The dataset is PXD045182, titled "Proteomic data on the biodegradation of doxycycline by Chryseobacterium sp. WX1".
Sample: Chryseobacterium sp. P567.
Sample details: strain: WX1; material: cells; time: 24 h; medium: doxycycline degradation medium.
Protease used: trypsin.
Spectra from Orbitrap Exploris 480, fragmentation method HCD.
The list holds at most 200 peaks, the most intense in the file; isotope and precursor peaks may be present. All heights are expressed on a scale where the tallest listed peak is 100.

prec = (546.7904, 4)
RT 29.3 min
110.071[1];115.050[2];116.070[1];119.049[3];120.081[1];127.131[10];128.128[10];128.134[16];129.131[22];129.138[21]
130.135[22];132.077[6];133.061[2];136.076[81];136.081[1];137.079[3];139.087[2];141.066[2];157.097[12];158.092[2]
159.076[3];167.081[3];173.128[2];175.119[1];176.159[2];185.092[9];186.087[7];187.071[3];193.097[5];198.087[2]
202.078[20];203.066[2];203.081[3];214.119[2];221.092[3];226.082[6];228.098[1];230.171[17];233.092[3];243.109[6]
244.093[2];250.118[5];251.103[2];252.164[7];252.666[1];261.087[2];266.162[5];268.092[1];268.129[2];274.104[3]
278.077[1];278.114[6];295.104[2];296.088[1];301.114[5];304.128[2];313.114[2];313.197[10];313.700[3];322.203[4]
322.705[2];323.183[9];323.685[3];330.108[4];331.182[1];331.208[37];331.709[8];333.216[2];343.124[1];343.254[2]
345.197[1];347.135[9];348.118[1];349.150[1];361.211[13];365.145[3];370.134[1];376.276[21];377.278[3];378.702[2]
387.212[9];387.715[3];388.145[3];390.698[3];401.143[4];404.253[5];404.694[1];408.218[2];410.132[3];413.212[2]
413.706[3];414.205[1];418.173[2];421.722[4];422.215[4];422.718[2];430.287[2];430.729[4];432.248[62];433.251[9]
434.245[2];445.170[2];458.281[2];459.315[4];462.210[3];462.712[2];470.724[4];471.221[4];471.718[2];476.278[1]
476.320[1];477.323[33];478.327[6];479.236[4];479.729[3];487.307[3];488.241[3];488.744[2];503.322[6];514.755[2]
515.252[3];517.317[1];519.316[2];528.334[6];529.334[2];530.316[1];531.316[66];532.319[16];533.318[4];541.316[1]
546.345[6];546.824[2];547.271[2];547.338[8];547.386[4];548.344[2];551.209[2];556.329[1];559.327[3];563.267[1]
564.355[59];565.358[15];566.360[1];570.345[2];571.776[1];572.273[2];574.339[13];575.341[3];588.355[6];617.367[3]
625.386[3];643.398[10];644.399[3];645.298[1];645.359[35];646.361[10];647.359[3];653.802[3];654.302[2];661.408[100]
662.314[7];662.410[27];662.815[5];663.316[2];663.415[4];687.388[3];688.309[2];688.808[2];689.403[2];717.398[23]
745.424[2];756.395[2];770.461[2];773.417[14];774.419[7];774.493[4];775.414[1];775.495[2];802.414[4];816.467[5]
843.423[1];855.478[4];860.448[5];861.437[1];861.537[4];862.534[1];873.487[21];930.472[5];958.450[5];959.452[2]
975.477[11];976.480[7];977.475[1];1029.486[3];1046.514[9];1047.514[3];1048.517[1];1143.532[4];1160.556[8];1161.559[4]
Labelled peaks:
mz,ion
127.131,reporter ion
128.128,reporter ion
128.134,reporter ion
129.131,reporter ion
129.138,reporter ion
130.135,reporter ion
136.076,imm Y
137.079,imm Y 13C
157.097,internal PS-CO
158.092,internal AN-CO
159.076,internal DA-CO
167.081,internal PS-H2O
185.092,internal PS
186.087,internal AN
187.071,internal DA
203.066,internal SD
214.119,internal VN
230.171,whole tag
233.092,internal YS-H2O
243.109,internal NQ
250.118,internal NY-CO
251.103,internal YS
274.104,internal SDA
278.114,internal NY
301.114,internal DAN
322.203,y4-H2O²⁺
322.705,y4-H2O²⁺ 13C
331.208,y4²⁺
331.709,y4²⁺ 13C
333.216,a1
347.135,internal NYS-H2O
349.150,internal ANY
361.211,b1
365.145,internal NYS
376.276,y1
377.278,y1 13C
388.145,internal SDAN
404.253,a2
413.212,internal AVNQ
432.248,b2
433.251,b2 13C
445.170,internal NQSD
459.315,y2-H2O
477.323,y2
478.327,y2 13C
503.322,a3
531.316,b3
532.319,b3 13C
533.318,b3 13C2
546.345,y3-H2O
564.355,y3
565.358,y3 13C
566.360,y3 13C2
617.367,a4
643.398,y4-H2O
644.399,y4-H2O 13C
645.359,b4
646.361,b4 13C
647.359,b4 13C2
661.408,y4
662.410,y4 13C
663.415,y4 13C2
745.424,a5
756.395,b5-NH3
773.417,b5
774.419,b5 13C
774.493,y5
775.495,y5 13C
843.423,b6-NH3
860.448,b6
958.450,b7-NH3
959.452,b7-NH3 13C
975.477,b7
976.480,b7 13C
977.475,b7 13C2
1029.486,b8-NH3
1046.514,b8
1047.514,b8 13C
1048.517,b8 13C2
1143.532,b9-NH3
1160.556,b9
1161.559,b9 13C
Peptide matches: {"[+229.1629]-MAVNQSDANYSLPSTK[+229.1629]": "very strong"}
Modified residues: a TMT 6/10/11-plex tag on the N-terminus and a TMT 6/10/11-plex tag on K16; Molecular formula: C88[13C]8H156N22[15N]2O31S; Theoretical neutral mass: 2183.1298 Da; Mass error: +1.2 ppm; Share of listed intensity explained: 71%; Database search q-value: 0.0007; Protein: Histidine biosynthesis bifunctional protein HisB (hisB, A0AAD0YT36)